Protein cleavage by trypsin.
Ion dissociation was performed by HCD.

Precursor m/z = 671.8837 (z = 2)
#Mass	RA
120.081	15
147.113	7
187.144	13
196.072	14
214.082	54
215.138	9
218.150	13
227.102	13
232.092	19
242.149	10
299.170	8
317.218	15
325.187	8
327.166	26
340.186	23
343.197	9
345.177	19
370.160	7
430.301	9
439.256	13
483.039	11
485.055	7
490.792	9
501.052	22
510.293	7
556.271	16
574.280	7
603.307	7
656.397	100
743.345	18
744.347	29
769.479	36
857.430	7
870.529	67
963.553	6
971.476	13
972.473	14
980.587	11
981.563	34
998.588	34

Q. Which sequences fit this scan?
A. (+43.01)-STLQTLPEIVAK (0.99)

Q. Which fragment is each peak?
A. 147.113 -> y1, 218.150 -> y2, 317.218 -> y3, 430.301 -> y4, 656.397 -> y6, 769.479 -> y7, 870.529 -> y8, 998.588 -> y9, 232.092 -> b2, 345.177 -> b3, 574.280 -> b5, 981.563 -> y9-NH3, 490.792 -> y9-H2O^2+, 214.082 -> b2-H2O, 327.166 -> b3-H2O, 556.271 -> b5-H2O, 187.144 -> internal-TL-CO, 215.138 -> internal-TL, 227.102 -> internal-PE, 242.149 -> internal-LQ, 325.187 -> internal-TLQ-H2O, 340.186 -> internal-LPE, 343.197 -> internal-TLQ, 439.256 -> internal-PEIV, 510.293 -> internal-PEIVA

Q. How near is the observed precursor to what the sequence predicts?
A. Theoretical m/z 671.8825; mass error +1.8 ppm.

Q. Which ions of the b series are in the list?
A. b2, b3 and b5.

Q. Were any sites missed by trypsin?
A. No site was missed.